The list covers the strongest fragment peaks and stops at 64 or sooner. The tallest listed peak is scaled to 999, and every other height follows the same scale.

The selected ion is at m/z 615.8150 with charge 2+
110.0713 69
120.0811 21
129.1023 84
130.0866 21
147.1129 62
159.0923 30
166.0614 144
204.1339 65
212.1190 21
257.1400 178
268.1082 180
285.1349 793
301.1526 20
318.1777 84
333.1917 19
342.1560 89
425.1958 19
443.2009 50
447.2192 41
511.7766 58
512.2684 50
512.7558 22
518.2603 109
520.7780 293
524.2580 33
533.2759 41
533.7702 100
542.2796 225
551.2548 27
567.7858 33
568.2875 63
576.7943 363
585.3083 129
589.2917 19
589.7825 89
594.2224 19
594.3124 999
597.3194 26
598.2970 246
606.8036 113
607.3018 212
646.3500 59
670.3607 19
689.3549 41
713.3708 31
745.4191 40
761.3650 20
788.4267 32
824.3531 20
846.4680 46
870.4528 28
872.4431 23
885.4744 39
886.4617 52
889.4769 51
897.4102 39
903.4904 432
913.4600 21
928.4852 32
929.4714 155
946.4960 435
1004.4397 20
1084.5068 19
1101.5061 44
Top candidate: FHGTVK[+43.0058]AENGK
Estimated probability: 90%
PTMs: carbamylation on K6 | Chemical formula: C53H83N17O17 | Calculated monoisotopic mass: 1229.6153 Da | Precursor mass error: +0.1 ppm | Share of listed intensity explained: 47% | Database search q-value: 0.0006 | Protein match: Glyceraldehyde-3-phosphate dehydrogenase (GAPDH, P04406) | Position in protein: 56-66 | Species: Homo sapiens | Order not fixed by the main ion series: F1-H2
Interpreted peaks:
y1	147.1129
y2	204.1339
y3	318.1777
y4	447.2192
y5	518.2603
y6	689.3549
y7	788.4267
y8	889.4769
y9	946.4960
b2	285.1349
b3	342.1560
b4	443.2009
b5	542.2796
b6	713.3708
b8	913.4600
b10	1084.5068
y1-H2O	129.1023
y1-NH3	130.0866
y3-NH3	301.1526
y8-NH3	872.4431
y9-H2O	928.4852
y9-NH3	929.4714
y10-H2O++	533.2759
y10-NH3++	533.7702
b4-H2O	425.1958
b5-H2O	524.2580
a2	257.1400
precursor-H2O++	606.8036
precursor-NH3++	607.3018
immonium H	110.0713
immonium F	120.0811

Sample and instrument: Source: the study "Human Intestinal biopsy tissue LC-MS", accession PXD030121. Sample from Homo sapiens. Experimental condition: material: colon biopsy tissue; clinical group: severe ulcerative colitis; treatment: none (no infliximab history). Enzyme used for proteolysis: trypsin. Instrument: Orbitrap Exploris 480 (fragmentation by HCD).